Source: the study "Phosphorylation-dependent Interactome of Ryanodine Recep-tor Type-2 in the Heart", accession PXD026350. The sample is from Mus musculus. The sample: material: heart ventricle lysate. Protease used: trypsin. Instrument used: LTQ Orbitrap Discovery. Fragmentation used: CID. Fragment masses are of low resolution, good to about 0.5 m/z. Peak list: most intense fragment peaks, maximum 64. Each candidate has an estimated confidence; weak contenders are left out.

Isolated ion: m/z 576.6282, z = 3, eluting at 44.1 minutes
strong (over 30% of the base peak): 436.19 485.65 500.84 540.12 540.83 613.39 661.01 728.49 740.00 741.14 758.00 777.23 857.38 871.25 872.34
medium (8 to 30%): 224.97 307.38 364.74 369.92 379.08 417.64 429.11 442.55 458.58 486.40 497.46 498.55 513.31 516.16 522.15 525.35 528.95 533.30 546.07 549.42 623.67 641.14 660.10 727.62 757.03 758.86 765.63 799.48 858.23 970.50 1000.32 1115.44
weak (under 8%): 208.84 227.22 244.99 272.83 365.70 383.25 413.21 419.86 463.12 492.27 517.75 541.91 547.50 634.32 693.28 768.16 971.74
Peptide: [Carbamidomethyl]-WAQESVIEDPELVR (0.30); something unlisted (0.70)
Measured neutral mass: 1726.863 Da
Marked peaks:
307.38 → y5++
364.74 → y6++
429.11 → y7++
436.19 → b7++
485.65 → y8++
500.84 → b8++
516.16 → y4
549.42 → b9-H2O++
613.39 → y5
634.32 → y11-H2O++
641.14 → b5-H2O
727.62 → b12++
728.49 → y6
777.23 → b13++
857.38 → y7
858.23 → y7 isotope
871.25 → b7
970.50 → y8
1000.32 → b8
1115.44 → b9